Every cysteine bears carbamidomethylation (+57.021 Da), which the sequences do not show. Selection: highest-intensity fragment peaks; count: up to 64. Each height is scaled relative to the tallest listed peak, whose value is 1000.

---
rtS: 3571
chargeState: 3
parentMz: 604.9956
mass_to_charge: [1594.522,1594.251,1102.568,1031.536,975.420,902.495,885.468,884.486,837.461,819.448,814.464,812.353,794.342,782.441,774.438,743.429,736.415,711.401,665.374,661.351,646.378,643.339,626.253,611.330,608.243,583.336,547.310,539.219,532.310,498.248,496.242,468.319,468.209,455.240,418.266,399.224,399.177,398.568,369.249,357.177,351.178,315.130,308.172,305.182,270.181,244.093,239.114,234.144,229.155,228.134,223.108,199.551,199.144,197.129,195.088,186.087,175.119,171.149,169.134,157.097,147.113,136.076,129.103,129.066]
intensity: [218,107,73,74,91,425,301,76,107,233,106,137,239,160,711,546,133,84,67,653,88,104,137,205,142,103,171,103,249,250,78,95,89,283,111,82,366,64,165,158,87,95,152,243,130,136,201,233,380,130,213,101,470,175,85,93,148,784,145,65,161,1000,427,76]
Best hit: VVLGVENAEQLENLASK [very high]
Modifications: none
Calculated monoisotopic mass: 1811.9629 Da
Error: +1.1 ppm
Explained intensity: 46%
Bond coverage: 13 of 16
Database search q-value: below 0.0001
Organism: Schistosoma mansoni
Precursor neutral mass: 1811.965 Da
Ions assigned: y1-H2O+ = 129.103, y1+ = 147.113, a2+ = 171.149, b2+ = 199.144, y2+ = 234.144, int VLG = 270.181, y3+ = 305.182, int ENA = 315.130, int LEN = 357.177, b4+ = 369.249, int LGVE = 399.224, y4+ = 418.266, b5+ = 468.319, y5+ = 532.310, y6-H2O+ = 643.339, y6+ = 661.351, b7+ = 711.401, y7+ = 774.438, b8+ = 782.441, y8-H2O+ = 884.486, y8-NH3+ = 885.468, y8+ = 902.495, y9+ = 1031.536, y10+ = 1102.568

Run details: Biological source: Schistosoma mansoni. The digestion used trypsin.